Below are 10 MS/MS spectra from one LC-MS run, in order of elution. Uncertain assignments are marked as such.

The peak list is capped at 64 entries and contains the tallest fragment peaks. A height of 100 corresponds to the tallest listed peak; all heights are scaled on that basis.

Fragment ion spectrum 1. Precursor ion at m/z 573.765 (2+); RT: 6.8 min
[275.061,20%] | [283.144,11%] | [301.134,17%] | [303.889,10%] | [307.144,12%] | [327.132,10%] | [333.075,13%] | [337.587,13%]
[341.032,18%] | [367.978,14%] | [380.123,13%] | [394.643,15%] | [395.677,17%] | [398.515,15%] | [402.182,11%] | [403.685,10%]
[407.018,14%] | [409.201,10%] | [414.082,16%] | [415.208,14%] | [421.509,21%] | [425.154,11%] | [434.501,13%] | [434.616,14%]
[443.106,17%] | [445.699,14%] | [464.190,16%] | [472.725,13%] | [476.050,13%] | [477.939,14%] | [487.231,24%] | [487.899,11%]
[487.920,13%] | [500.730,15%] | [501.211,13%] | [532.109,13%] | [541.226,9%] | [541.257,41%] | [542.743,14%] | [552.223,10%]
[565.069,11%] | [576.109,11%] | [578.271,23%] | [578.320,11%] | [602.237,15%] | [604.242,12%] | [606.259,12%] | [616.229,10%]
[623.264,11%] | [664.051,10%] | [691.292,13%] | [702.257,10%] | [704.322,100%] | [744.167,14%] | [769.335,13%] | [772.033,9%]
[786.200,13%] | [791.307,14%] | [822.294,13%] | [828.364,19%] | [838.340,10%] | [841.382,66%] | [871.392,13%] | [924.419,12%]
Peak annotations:
y5 541.257
y6 704.322
y7 841.382
b5 606.259
b6 769.335
y8-H2O 924.419
b7-H2O 838.340
a5 578.271
int(HYY) 464.190
Candidate: FGTHYYSSGK
How sure: strong, 90%
Formula: C53H71N13O16
Calculated monoisotopic mass: 1145.5142 Da

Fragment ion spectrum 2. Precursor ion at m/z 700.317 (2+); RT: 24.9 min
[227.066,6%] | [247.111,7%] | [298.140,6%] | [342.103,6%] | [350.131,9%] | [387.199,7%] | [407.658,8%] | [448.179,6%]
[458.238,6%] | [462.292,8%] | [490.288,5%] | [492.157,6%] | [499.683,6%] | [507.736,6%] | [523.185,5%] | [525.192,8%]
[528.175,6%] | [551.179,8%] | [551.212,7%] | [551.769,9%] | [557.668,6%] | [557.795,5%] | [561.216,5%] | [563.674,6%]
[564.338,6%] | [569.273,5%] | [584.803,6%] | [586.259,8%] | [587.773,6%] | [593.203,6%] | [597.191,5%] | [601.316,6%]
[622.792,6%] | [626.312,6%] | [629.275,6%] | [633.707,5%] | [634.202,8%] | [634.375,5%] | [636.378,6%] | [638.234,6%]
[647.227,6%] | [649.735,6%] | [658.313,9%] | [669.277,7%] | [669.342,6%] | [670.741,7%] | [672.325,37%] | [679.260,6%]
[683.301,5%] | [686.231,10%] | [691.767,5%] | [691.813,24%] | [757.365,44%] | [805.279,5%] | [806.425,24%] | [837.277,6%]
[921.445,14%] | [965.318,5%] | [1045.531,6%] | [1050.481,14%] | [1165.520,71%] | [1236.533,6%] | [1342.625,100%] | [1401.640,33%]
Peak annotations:
y4 462.292
y6 634.375
y8 806.425
y9 921.445
y10 1050.481
y11 1165.520
y12 1236.533
b3 350.131
b8 837.277
precursor-NH3^2 691.813
Candidate: YADEDGDATTLTK
How sure: very strong, 99%
Formula: C58H90N14O26
Calculated monoisotopic mass: 1398.6151 Da

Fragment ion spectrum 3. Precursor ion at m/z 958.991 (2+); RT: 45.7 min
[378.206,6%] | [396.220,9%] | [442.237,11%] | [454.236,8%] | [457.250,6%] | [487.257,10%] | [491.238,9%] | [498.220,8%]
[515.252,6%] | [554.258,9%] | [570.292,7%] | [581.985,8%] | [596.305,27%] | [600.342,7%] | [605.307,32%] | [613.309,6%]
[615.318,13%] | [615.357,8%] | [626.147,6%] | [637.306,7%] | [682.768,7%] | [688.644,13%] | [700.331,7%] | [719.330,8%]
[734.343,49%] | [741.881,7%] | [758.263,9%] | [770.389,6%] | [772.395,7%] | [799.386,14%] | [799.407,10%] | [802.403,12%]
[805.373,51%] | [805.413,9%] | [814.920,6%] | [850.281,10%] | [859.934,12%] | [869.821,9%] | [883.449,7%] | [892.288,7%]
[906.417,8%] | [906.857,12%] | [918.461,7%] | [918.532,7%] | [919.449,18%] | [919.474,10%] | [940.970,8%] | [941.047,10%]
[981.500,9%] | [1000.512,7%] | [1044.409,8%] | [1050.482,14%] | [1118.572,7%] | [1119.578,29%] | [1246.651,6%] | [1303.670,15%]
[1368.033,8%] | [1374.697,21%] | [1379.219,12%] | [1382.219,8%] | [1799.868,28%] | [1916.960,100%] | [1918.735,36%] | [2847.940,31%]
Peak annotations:
y6 605.307
y7 734.343
y8 805.373
y9 918.461
y11 1118.572
y12 1246.651
y13 1303.670
y14 1374.697
b8 799.386
y10-NH3 1000.512
y12-NH3^2 615.318
y18-H2O 1799.868
b6-H2O 596.305
b10-H2O 981.500
precursor 1916.960
Candidate: VTNDLAGQTVLAEGQSGTR
How sure: strong, 90%
Formula: C78H133N25O31
Calculated monoisotopic mass: 1915.9599 Da

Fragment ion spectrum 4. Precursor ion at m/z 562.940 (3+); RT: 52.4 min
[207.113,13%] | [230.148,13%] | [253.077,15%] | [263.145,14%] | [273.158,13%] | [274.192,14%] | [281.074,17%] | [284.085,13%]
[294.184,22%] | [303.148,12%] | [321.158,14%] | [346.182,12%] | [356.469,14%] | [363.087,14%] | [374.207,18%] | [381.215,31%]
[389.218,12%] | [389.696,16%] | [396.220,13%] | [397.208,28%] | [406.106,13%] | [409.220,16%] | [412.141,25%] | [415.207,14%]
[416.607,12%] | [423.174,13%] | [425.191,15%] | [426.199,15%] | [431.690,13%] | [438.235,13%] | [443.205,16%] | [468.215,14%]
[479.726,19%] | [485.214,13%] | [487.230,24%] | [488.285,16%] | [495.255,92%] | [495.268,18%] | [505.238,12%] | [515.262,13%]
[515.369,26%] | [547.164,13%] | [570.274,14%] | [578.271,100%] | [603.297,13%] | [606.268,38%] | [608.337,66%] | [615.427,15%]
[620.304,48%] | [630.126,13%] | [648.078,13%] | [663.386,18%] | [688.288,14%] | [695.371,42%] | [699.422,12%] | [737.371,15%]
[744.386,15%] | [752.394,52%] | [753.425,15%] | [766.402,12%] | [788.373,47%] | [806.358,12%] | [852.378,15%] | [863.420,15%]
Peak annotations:
y2 294.184
y3 381.215
y4 438.235
y5 495.255
y6 608.337
y7 695.371
y8 752.394
b4 443.205
b5 606.268
b8^2 468.215
y9-H2O 863.420
b4-H2O 425.191
b7-H2O 788.373
a4 415.207
a5 578.271
int(THYL) 515.262
Candidate: FGTHYLSEGSLGGSFK
How sure: very strong, 99%
Formula: C77H111N19O24
Calculated monoisotopic mass: 1685.8049 Da

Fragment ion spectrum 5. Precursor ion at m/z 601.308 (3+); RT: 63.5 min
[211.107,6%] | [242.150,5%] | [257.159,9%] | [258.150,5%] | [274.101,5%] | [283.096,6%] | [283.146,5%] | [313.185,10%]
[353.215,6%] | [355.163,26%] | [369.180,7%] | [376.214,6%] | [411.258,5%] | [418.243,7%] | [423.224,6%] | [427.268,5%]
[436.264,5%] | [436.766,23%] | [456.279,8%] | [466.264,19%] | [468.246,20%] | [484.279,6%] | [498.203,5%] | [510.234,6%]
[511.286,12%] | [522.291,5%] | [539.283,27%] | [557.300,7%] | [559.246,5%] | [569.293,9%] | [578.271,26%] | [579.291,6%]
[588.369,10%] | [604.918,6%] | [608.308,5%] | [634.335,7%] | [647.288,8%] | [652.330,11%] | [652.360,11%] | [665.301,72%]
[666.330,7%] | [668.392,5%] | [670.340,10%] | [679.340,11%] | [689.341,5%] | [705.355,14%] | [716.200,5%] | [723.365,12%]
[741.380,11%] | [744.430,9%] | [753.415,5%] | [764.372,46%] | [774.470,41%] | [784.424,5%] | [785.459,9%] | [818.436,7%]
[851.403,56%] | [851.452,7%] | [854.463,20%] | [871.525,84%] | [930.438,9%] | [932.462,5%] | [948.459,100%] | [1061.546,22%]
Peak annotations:
y4 418.243
y5 578.271
y6 665.301
y7 764.372
y8 851.403
y9 948.459
y10 1061.546
b6 670.340
b7 741.380
b8 854.463
y6-H2O 647.288
y9-H2O 930.438
b6-H2O 652.330
b7-H2O 723.365
int(QL) 242.150
int(QLA) 313.185
int(PEQ) 355.163
int(PEQL) 468.246
int(PEQLA) 539.283
Candidate: TTPEQLALPSVSC[+57.0215]SVGR
How sure: very strong, 99%
Formula: C75H128N22O27S
Calculated monoisotopic mass: 1800.9040 Da

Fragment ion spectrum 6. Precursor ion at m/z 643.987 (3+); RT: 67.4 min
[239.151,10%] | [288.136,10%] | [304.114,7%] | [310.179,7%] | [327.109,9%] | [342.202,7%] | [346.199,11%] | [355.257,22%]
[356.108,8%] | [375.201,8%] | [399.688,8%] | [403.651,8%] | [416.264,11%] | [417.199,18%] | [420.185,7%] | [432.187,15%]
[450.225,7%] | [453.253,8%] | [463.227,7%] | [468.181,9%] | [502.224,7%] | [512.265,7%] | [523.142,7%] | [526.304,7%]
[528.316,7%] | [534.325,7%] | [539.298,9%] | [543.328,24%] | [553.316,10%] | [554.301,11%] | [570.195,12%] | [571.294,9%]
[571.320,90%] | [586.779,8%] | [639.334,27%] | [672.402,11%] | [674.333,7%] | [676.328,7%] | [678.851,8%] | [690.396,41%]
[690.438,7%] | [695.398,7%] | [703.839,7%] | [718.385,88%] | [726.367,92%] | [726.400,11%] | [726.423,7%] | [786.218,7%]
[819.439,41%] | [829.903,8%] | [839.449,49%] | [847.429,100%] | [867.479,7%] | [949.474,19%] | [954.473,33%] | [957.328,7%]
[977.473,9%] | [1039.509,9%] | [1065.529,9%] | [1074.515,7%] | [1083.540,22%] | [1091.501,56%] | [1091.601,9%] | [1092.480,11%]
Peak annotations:
y2 310.179
y5 639.334
y6 726.367
y7 839.449
y8 954.473
b5 571.320
b6 718.385
b7 847.429
b9 1091.501
b2-NH3 239.151
a5 543.328
a6 690.396
a7 819.439
int(STD) 304.114
int(DLST) 417.199
Candidate: VRVESFEEDLSTDIYK
How sure: very strong, 99%
Formula: C85H132N20O31
Calculated monoisotopic mass: 1928.9367 Da

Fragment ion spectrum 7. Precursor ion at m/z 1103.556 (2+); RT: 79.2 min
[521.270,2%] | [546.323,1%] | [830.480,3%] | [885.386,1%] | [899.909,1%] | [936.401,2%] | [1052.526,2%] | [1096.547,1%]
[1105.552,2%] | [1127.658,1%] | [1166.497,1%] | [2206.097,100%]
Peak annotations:
y4 521.270
y7 830.480
y10 1127.658
b11 1166.497
precursor 2206.097
Candidate: TITMEC[+57.0215]QASGSPLPVITWSK
How sure: weak, 60%
Competing matches: other, weak, 40%

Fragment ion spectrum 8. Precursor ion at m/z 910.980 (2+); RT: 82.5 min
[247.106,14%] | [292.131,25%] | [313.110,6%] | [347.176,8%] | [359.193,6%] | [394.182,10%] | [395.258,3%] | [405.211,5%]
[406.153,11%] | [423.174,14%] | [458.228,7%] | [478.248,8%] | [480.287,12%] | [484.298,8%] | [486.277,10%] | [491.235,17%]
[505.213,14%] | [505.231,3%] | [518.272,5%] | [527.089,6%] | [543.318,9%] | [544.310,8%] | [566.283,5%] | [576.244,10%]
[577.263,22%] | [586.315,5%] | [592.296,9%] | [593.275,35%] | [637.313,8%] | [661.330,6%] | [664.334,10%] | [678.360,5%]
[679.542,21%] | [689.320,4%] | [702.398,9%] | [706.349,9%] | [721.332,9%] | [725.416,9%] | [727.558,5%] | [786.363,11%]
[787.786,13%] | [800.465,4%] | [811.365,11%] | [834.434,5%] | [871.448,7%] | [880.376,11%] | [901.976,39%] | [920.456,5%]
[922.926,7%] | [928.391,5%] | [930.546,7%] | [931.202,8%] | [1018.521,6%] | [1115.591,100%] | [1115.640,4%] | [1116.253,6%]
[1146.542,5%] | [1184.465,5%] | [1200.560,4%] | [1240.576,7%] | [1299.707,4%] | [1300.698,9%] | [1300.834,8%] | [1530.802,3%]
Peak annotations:
y6 592.296
y7 721.332
y8 834.434
y11 1115.591
y13 1299.707
b2 292.131
b3 423.174
b5 593.275
b6 706.349
y3-H2O 359.193
b4-NH3 505.213
b5-NH3 576.244
b6-NH3 689.320
a6 678.360
precursor-H2O^2 901.976
int(YMV) 394.182
Candidate: QYMVAIPAILESGAETK
How sure: very strong, 99%
Formula: C81H133N19O26S
Calculated monoisotopic mass: 1819.9390 Da

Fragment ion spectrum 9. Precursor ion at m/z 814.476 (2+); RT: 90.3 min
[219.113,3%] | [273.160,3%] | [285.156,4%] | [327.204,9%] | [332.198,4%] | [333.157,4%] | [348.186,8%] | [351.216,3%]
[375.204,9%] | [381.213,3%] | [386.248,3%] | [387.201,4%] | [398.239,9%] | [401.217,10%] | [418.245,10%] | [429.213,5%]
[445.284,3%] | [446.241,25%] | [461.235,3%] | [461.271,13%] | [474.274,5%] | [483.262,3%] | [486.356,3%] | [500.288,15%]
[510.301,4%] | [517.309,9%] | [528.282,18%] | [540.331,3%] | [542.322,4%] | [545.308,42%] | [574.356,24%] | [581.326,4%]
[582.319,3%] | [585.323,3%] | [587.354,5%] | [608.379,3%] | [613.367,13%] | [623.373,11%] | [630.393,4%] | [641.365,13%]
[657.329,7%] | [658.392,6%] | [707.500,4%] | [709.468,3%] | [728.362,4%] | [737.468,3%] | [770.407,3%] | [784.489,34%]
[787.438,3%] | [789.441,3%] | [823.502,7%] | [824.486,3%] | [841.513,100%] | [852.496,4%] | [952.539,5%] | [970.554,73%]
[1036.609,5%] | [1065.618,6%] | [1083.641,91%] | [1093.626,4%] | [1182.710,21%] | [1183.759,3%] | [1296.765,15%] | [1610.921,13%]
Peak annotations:
y3 348.186
y4 461.271
y5 574.356
y7 784.489
y8 841.513
y9 970.554
y10 1083.641
y10^2 542.322
y11 1182.710
y12 1296.765
b2 219.113
b3 332.198
b4 446.241
b5 545.308
b6 658.392
b7 787.438
y8-H2O 823.502
y8-NH3 824.486
y9-H2O 952.539
y10-H2O 1065.618
b4-NH3 429.213
b5-NH3 528.282
b6-NH3 641.365
b7-NH3 770.407
a4 418.245
a5 517.309
a6 630.393
int(LNV) 327.204
int(FLN) 375.204
int(FLNV) 474.274
Candidate: AFLNVLEGPILLNSK
How sure: very strong, 99%
Formula: C76H126N18O21
Calculated monoisotopic mass: 1626.9345 Da

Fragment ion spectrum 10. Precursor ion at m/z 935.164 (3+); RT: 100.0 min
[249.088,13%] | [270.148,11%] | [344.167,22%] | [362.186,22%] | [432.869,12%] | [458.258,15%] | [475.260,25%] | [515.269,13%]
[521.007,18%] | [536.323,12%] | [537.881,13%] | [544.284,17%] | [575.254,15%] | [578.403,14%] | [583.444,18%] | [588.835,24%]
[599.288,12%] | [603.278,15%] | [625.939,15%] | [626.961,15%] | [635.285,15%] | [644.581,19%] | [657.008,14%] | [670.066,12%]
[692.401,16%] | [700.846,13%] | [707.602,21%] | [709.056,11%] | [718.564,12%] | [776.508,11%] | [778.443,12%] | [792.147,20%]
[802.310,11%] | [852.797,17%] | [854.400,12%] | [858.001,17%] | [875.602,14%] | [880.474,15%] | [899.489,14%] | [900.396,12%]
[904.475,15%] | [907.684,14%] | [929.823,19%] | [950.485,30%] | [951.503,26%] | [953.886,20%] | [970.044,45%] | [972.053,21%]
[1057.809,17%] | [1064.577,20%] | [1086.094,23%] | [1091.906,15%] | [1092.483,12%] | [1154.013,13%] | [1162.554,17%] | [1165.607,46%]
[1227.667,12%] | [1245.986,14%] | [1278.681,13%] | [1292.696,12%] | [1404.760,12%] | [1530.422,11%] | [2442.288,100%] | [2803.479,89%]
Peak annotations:
y4 536.323
y6 778.443
y8 950.485
y10^2 588.835
y12 1404.760
y18^2 970.044
y22 2442.288
b2 249.088
b4 475.260
b5 635.285
b3-H2O 344.167
Candidate: M[+15.9949]TLLC[+57.0215]ETAPGPLVLDLLGDLENFKK
How sure: strong, 90%
Formula: C125H207N29O39S2
Calculated monoisotopic mass: 2802.4547 Da

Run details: The study characterises the proteome of rainbow trout coelomic fluid and looks for proteins that explain why salmonid eggs stay viable after ovulation. Coelomic fluid from three salmonid species was compared with ovarian fluid from non-salmonid fishes. Rainbow trout coelomic fluid was also fractionated by gel filtration and anion exchange, and the fractions that preserved egg viability were analysed. Protein digestion was performed with trypsin. Recorded on timsTOF Pro.